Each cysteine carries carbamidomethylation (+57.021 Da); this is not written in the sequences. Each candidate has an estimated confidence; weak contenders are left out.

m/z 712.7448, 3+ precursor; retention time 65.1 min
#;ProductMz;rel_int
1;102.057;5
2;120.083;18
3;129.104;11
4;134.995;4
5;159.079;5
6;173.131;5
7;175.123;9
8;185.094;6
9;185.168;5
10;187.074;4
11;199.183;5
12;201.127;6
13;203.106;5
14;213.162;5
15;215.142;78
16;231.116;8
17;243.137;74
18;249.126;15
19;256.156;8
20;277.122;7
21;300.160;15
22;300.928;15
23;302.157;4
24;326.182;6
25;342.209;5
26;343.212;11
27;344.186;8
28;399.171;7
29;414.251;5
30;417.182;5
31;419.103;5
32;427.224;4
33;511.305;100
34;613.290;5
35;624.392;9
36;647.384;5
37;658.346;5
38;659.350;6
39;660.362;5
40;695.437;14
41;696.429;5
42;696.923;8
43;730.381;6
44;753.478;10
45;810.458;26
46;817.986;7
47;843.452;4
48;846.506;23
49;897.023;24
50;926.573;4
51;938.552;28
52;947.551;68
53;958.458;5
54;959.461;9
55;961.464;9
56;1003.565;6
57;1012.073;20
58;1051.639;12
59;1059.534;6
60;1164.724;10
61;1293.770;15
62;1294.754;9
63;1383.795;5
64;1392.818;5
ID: IETTGELVELIKDAIPAPAR [confident, 99%]
Molecular formula: C95H162N24O31; Precursor error: +13.5 ppm; Matched intensity: 74%; Backbone bonds with an ion: 16 of 19; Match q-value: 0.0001; Organism: Brochothrix thermosphacta
Annotation: immonium E (102.057), internal TG (159.079), y1 (175.123), internal TT-H2O (185.094), internal LV-CO (185.168), internal GE (187.074), internal TT (203.106), internal LV (213.162), a2 (215.142), b2 (243.137), y5++ (256.156), internal GEL (300.160), y3-NH3 (326.182), internal ELV (342.209), y3 (343.212), b3 (344.186), y4 (414.251), b4-H2O (427.224), y5 (511.305), b6-H2O (613.290), y6 (624.392), y12++ (647.384), y13++ (696.923), y8 (810.458), y15++ (817.986), b8 (843.452), y16++ (846.506), y17++ (897.023), y9 (938.552), y18++ (947.551), y19-NH3++ (1003.565), y19++ (1012.073), y10 (1051.639), y11 (1164.724), y12 (1293.770)

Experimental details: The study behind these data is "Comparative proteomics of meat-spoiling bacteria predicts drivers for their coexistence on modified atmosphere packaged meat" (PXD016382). Conditions of this sample: material: bacterial cells; medium: meat simulation medium; time: exponential growth phase. The peptides come from proteins digested with trypsin. MS/MS on Q Exactive HF-X, fragmentation by HCD.